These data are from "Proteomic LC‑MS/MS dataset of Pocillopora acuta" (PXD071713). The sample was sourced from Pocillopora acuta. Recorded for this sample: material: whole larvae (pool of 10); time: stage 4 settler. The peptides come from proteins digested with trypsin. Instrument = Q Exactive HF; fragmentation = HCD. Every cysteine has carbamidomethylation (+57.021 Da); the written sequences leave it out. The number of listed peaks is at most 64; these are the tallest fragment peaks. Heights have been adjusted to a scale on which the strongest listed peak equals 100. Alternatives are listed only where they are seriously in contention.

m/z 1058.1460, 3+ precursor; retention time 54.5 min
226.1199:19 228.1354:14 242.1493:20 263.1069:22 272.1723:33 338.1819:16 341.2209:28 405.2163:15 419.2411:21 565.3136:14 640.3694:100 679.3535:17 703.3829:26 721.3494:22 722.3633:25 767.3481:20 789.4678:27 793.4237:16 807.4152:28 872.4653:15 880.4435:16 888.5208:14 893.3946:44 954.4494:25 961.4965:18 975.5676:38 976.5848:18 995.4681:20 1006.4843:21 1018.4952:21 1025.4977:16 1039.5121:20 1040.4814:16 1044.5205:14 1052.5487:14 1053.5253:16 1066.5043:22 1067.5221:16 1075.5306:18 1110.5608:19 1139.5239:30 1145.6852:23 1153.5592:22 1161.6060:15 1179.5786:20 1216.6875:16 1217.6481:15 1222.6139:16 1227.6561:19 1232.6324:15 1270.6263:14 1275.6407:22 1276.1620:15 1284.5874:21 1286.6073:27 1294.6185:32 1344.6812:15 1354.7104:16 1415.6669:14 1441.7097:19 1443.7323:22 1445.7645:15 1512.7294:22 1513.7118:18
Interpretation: KPDDPDVLDALDFAMNEFNAM[Oxidation]QNNLYR
Reliability: 99%
Mods: oxidation on M21
Calculated mass: 3171.4278 Da
Precursor error: -3.6 ppm
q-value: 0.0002
Observed mass: 3171.416 Da
Stretches of unproven order: K1-V7, M15-E17, N24-L25, Y26-R27
Annotation:
1294.6185	b(12)+
1139.5239	y(9)+
807.4152	y(6)+
1286.6073	y(10)+
954.4494	y(7)+
721.3494	b(13)++
1066.5043	b(10)+
1512.7294	b(14)+
995.4681	b(9)+
767.3481	b(7)+
1179.5786	b(11)+
1441.7097	b(13)+
1075.5306	y(9)-CH4SO+
679.3535	y(5)+
1025.4977	y(8)+
338.1819	y(2)+
880.4435	b(8)+
565.3136	y(4)+